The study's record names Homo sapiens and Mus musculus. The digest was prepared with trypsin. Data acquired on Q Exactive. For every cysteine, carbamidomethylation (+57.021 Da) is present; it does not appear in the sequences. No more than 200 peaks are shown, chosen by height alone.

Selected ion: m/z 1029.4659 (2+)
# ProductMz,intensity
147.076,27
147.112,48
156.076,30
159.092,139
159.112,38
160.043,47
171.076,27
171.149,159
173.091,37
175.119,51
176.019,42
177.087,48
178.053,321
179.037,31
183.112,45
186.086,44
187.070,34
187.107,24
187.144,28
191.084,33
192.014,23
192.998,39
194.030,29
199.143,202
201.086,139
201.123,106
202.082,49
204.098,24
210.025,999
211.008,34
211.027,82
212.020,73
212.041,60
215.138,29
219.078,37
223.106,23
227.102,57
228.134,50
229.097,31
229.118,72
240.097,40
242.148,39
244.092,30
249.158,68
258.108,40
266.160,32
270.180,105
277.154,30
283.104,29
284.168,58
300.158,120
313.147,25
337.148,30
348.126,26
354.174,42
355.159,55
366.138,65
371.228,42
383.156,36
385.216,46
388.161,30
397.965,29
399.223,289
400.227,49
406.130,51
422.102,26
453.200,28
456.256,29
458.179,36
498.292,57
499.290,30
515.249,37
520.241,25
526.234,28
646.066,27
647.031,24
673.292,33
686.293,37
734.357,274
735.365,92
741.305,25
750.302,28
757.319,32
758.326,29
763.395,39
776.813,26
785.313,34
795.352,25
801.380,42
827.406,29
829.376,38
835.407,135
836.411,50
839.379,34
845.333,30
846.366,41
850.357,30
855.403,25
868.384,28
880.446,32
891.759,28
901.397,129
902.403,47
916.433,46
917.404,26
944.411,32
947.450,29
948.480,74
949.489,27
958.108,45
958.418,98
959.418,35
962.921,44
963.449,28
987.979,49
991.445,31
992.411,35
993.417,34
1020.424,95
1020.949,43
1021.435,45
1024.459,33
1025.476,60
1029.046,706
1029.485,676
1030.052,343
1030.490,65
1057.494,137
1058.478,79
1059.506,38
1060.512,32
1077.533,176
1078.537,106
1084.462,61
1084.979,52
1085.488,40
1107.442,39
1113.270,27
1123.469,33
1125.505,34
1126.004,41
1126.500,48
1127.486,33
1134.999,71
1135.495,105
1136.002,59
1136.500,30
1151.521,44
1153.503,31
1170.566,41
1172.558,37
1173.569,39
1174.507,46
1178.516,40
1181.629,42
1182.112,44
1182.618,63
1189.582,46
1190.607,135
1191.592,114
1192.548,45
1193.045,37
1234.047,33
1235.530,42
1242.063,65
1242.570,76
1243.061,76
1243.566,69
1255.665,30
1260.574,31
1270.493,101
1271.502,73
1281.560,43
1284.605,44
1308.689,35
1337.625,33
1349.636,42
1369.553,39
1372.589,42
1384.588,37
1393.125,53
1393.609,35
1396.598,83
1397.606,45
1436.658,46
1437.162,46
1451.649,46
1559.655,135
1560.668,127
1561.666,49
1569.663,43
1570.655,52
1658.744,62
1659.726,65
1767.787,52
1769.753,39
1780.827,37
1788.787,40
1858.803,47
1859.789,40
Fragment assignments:
177.087 → y2
1024.459 → y9
1153.503 → y10
1281.560 → y11
1396.598 → y12
1559.655 → y13
1858.803 → y16
199.143 → b2
270.180 → b3
399.223 → b4
498.292 → b5
1189.582 → b10
1767.787 → b15
850.357 → y8-H2O
1769.753 → y15-H2O
1172.558 → b10-NH3
171.149 → a2
371.228 → a4
400.227 → b4 M+1
499.290 → b5 M+1
1173.569 → b10-NH3 M+1
1397.606 → y12 M+1
1560.668 → y13 M+1
1561.666 → y13 M+2
Best candidate: VVAEVYDQERFDNSDLSA selected as M+1, 35%
Precursor neutral mass: 2056.917 Da (M+1 peak)